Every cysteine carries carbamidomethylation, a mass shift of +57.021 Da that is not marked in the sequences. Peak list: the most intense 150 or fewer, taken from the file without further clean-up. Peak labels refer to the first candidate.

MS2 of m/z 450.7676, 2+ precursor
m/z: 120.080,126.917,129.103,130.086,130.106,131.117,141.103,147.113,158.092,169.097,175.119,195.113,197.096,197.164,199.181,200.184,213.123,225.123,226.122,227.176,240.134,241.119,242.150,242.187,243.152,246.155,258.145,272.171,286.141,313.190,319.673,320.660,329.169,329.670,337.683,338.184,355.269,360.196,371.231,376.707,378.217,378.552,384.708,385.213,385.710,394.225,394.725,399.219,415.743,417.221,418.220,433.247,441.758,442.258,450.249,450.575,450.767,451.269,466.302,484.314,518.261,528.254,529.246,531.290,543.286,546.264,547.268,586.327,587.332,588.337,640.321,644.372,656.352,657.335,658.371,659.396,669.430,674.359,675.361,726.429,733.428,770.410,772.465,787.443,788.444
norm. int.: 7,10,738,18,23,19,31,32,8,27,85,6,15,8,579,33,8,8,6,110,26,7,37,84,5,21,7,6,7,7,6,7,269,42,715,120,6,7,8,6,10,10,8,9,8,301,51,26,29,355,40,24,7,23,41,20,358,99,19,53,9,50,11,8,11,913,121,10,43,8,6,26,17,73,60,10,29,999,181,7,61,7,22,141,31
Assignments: y6+ at 674.36 | y5+ at 546.26 | y6++ at 337.68 | a2+ at 199.18 | precursor++ at 450.77 | y4+ at 417.22 | y7++ at 394.23 | y6-NH3++ at 329.17 | y6+ 13C at 675.36 | y7+ at 787.44 | y5+ 13C at 547.27 | y6++ 13C at 338.18 | b2+ at 227.18 | precursor++ 13C at 451.27 | y1+ at 175.12 | LK internal at 242.19 | y6-NH3+ at 657.34 | b4+ at 484.31 | y7++ 13C at 394.73 | y5-H2O+ at 528.25 | y6-NH3++ 13C at 329.67 | y4+ 13C at 418.22 | a2+ 13C at 200.18 | y7+ 13C at 788.44 | KE-H2O internal at 240.13 | precursor-NH3++ at 442.26 | y2+ at 246.16 | b4-H2O+ at 466.30 | y6-H2O+ at 656.35 | y1-NH3+ at 158.09 | LKE internal at 371.23 | y7-NH3++ at 385.71 | precursor-H2O++ at 441.76 | KE internal at 258.15 | y7-NH3+ at 770.41 | y3+ at 360.20 | b3+ at 355.27
ID: LLKEGNAR
Certainty: almost certain
Competing matches: none found
Modified residues: none
Elemental formula: C38H69N13O12
Precursor error: +2.0 ppm
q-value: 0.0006
Observed mass: 899.521 Da

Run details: Digestion of the proteins employed trypsin. Fragmentation was carried out by HCD.